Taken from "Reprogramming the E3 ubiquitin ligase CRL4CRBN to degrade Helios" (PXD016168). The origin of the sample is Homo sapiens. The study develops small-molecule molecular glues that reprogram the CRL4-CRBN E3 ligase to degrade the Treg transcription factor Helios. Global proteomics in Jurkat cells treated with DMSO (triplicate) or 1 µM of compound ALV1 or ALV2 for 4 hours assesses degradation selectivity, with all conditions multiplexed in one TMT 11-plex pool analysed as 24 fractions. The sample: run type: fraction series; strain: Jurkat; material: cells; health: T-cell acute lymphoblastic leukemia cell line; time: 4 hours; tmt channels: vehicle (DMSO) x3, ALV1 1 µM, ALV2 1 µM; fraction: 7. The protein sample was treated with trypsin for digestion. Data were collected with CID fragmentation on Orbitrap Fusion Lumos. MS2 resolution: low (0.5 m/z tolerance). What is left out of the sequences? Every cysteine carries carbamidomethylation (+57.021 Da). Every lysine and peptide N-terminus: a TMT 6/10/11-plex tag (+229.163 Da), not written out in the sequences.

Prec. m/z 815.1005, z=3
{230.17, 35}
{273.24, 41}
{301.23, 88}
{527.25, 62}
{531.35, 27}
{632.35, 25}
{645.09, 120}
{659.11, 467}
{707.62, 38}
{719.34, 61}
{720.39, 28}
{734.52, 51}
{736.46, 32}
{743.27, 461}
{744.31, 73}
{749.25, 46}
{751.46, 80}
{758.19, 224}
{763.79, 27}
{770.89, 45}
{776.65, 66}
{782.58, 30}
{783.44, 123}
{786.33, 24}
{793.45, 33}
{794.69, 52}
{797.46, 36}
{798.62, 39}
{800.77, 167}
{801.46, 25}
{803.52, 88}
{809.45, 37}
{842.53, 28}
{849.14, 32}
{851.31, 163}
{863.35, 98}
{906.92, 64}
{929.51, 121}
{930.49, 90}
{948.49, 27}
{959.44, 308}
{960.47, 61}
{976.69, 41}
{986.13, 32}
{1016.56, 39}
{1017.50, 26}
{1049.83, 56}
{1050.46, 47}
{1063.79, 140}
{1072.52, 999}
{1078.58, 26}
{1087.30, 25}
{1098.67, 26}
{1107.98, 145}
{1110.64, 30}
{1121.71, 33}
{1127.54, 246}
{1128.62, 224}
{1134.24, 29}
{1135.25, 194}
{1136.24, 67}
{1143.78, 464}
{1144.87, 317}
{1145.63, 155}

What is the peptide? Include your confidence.
APESESEKPTPLSTGQGNR
Match probability: 99%

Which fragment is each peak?
y18^2 1072.52; b8^2 659.11; y12^2 or b5 743.27; b7 959.44; y11 1127.54; b10^2 758.19; b18^2 1135.25; y14^2 851.31; y9 929.51; b12^2 863.35; y9 isotope 930.49; b1 301.23; b3 527.25; y7 719.34; b7 isotope 960.47; a1 273.24; b9^2 707.62; y7 isotope 720.39; y5 531.35; y6 632.35